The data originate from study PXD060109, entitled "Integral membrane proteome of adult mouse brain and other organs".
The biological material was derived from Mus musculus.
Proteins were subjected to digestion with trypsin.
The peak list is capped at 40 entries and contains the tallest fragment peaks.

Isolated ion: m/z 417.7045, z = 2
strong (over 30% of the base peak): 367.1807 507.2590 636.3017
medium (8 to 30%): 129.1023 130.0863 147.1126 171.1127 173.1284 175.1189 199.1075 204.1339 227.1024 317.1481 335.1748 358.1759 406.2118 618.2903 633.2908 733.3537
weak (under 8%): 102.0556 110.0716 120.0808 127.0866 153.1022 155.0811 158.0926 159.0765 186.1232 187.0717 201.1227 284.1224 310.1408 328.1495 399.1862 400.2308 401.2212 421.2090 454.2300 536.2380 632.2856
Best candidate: TPETAMGK
Chance of being right: 99%
Lower-ranked matches: none
PTMs: none
Formula: C34H59N9O13S
Backbone bonds with an ion: 7 of 7
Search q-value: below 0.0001
Source protein: Neutral amino acid transporter A (Slc1a4, O35874)
Protein's organism: Mus musculus
Precursor neutral mass: 833.394 Da
Residues whose order the peaks leave open: none
What each peak is:
mz,ion
102.06,immonium E
129.10,y(1)-H2O
130.09,y(1)-NH3
147.11,y(1)
171.11,a(2)
186.12,y(2)-H2O
199.11,b(2)
204.13,y(2)
227.10,int. PE
310.14,b(3)-H2O
328.15,b(3)
335.17,y(3)
358.18,y(7)-H2O++
367.18,y(7)++
399.19,int. PETA
406.21,y(4)
507.26,y(5)
618.29,y(6)-H2O
636.30,y(6)
733.35,y(7)